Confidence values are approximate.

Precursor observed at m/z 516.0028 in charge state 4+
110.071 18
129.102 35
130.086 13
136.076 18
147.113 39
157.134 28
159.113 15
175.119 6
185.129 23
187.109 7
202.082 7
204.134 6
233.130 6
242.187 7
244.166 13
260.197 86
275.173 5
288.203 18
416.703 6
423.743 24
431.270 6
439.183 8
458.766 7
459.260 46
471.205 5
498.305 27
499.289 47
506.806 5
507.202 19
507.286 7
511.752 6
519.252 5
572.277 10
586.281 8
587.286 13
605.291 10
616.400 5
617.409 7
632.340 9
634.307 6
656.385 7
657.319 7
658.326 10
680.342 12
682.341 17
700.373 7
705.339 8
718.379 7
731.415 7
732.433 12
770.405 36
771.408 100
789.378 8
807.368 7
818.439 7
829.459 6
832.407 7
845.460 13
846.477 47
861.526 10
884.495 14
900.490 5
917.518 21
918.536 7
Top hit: DGDRYSIHNVGEHVHTPK
Reliability: 60%
Alternatives: none close
What each peak is:
110.071 18 immonium H
129.102 35 y1-H2O
130.086 13 y1-NH3
136.076 18 immonium Y
147.113 39 y1
157.134 28 ?
159.113 15 ?
175.119 6 ?
185.129 23 ?
187.109 7 ?
202.082 7 ?
204.134 6 ?
233.130 6 y4-NH3(2+)
242.187 7 ?
244.166 13 y2
260.197 86 ?
275.173 5 ?
288.203 18 ?
416.703 6 ?
423.743 24 ?
431.270 6 ?
439.183 8 ?
458.766 7 ?
459.260 46 ?
471.205 5 ?
498.305 27 ?
499.289 47 ?
506.806 5 ?
507.202 19 ?
507.286 7 ?
511.752 6 parent-NH3(4+)
519.252 5 ?
572.277 10 ?
586.281 8 ?
587.286 13 ?
605.291 10 ?
616.400 5 ?
617.409 7 ?
632.340 9 ?
634.307 6 ?
656.385 7 ?
657.319 7 ?
658.326 10 ?
680.342 12 ?
682.341 17 ?
700.373 7 ?
705.339 8 ?
718.379 7 ?
731.415 7 ?
732.433 12 ?
770.405 36 ?
771.408 100 ?
789.378 8 ?
807.368 7 b7
818.439 7 ?
829.459 6 ?
832.407 7 ?
845.460 13 ?
846.477 47 ?
861.526 10 ?
884.495 14 ?
900.490 5 ?
917.518 21 ?
918.536 7 ?

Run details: The study's record names Cellulophaga lytica and Pseudosulfitobacter pseudonitzschiae. Sample conditions: material: cells from agar colonies; medium: RMAR agar (1.2% agar). The enzyme used for digestion was trypsin. Mass spectrometer Orbitrap Exploris 480, fragmentation HCD.